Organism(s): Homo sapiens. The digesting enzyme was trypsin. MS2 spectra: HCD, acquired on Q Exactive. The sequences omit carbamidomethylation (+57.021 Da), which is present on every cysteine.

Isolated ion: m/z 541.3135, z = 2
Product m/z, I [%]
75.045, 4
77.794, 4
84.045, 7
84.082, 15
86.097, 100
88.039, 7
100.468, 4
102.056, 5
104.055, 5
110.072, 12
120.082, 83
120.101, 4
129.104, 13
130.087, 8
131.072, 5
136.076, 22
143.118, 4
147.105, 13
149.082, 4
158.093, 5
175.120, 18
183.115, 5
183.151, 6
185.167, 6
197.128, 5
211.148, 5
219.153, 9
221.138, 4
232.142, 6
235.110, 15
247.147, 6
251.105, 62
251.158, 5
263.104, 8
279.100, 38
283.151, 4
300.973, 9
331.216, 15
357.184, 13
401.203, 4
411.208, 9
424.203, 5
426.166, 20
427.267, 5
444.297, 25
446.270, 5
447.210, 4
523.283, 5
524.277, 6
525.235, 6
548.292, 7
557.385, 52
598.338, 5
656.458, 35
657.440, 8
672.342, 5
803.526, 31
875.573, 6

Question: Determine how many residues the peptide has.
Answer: Residues: 9.

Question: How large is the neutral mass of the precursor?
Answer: Taking the proton mass 1.00728 off the m/z and then multiplying by 2 gives 1080.612 Da.

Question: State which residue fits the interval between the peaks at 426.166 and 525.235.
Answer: The spacing comes out at 99.069. That corresponds to valine (V), residue mass 99.068.

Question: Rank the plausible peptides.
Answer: DYFVLLVGR (near certain)

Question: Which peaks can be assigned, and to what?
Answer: 86.097 is imm. L/I | 88.039 is a1 | 120.082 is imm. F | 136.076 is imm. Y | 158.093 is y1-NH3 | 175.120 is y1 | 219.153 is internal FV-CO | 232.142 is y2 | 247.147 is internal FV | 251.105 is a2 | 279.100 is b2 | 331.216 is y3 | 426.166 is b3 | 427.267 is y4-NH3 | 444.297 is y4 | 525.235 is b4 | 557.385 is y5 | 656.458 is y6 | 803.526 is y7

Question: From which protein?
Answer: Molybdate-anion transporter (MFSD5, Q6N075), residues 126 to 134.

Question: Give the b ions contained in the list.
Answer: b2, b3 and b4.

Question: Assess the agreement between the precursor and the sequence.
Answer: The expected m/z is 541.3057, making the error +14.5 ppm.